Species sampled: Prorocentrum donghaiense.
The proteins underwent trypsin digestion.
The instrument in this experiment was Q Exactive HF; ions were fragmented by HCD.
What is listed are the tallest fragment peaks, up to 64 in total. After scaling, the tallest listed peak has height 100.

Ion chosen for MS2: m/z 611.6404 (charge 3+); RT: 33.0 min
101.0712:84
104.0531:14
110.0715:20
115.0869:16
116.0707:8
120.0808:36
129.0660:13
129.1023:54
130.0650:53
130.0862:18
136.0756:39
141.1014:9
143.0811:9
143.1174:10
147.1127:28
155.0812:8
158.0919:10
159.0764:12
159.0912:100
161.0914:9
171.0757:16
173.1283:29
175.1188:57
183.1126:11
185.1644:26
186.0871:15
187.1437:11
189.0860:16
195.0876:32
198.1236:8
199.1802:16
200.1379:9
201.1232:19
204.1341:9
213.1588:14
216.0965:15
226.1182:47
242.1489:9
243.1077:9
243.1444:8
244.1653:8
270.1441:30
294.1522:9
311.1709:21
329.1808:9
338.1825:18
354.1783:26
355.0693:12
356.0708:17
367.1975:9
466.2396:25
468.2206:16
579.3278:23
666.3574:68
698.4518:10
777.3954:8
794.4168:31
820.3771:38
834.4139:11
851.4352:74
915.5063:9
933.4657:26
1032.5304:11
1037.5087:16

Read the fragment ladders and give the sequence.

With m/z 611.6404 and charge 3+, the precursor has a neutral mass of 1831.899 Da.

From the C-terminus, the y series, with water plus one proton (19.018) as its origin:
y1 175.1188: +156.1010 = R
y2 338.1825: +163.0637 = Y
y3 466.2396: +128.0571 = Q
y4 579.3278: +113.0882 = L/I
y5 666.3574: +87.0296 = S
y6 794.4168: +128.0594 = Q
y7 851.4352: +57.0184 = G
y8 1037.5087: +186.0735 = W
From the last y ion to the intact peptide (MH+): 795.40 = unidentified residues

b series from the N-terminal end, starting value H+ (1.007):
b2 201.1232: +200.1159 = a gap that may be L/I + S, or T + V (this step gives no order)
b3 329.1808: +128.0576 = Q

b 329.1808 plus y 1037.5087 differs from the neutral mass plus two protons by 467.22 = unidentified residues

Reading, N- to C-terminus: [200.1159]Q[467.22]WGQSLQYR (unresolved stretches are given as masses). L stands for leucine or isoleucine, which have the same mass.

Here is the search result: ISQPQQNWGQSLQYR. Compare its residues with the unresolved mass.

200.1159: IS, 200.116 by calculation
467.22: PQQN, 467.213 by calculation
Total: 1831.897 Da calculated, 1831.899 Da from the precursor.

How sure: high
Peak annotations:
* 101.0712 = imm Q
* 136.0756 = imm Y
* 158.0919 = y1-NH3
* 159.0912 = imm W
* 173.1283 = a2
* 175.1188 = y1
* 183.1126 = b2-H2O
* 201.1232 = b2
* 311.1709 = b3-H2O
* 329.1808 = b3
* 338.1825 = y2
* 354.1783 = QPQ internal
* 466.2396 = y3
* 468.2206 = PQQN internal
* 579.3278 = y4
* 666.3574 = y5
* 777.3954 = y6-NH3
* 794.4168 = y6
* 834.4139 = y7-NH3
* 851.4352 = y7
* 1037.5087 = y8